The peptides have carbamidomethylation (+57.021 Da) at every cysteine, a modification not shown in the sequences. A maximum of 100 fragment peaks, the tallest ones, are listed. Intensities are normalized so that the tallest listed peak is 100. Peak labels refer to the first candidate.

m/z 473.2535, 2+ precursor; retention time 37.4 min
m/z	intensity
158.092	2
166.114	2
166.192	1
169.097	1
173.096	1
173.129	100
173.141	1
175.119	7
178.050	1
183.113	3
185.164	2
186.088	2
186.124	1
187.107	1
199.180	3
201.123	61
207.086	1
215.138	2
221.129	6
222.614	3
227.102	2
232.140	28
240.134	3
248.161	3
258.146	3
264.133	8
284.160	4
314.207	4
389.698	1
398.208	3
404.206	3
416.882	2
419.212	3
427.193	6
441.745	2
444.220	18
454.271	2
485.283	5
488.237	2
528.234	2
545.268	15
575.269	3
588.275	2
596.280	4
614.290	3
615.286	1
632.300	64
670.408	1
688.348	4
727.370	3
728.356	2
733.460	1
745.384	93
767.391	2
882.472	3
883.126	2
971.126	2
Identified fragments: y1 175.119, y2 232.140, y4 444.220, y4++ 222.614, y5 545.268, y6 632.300, y7 745.384, b2 201.123, b3 314.207, y1-NH3 158.092, y4-NH3 427.193, y5-H2O++ 264.133, y6-H2O 614.290, y7-H2O 727.370, y7-NH3 728.356, b2-H2O 183.113, a2 173.129
Proposed peptide: TVISTPDGR (confidence 99%)
Formula: C39H68N12O15 | Source protein: Bifunctional NAD(P)H-hydrate repair enzyme Nnr (nnr, O67377) | Neutral mass: 944.492 Da | Stretches of unproven order: T1-V2, P6-D7

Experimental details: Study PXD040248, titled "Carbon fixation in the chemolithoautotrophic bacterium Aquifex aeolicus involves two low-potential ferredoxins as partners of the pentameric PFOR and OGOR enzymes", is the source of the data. The origin of the sample is Aquifex aeolicus. Cells lysed, total soluble and membrane proteins solubilised in 5% SDS, trypsin digested on S-Trap micro columns; nano-LC C18 (EASY-spray) on Q Exactive Plus, top-10 data-dependent acquisition, Proteome Discoverer/Sequest search. Experimental condition: strain: VF5; material: cells; medium: SME mineral medium with H2/CO2 and thiosulfate; time: late exponential phase; extract: soluble fraction. The digesting enzyme was trypsin. Fragmentation method: HCD.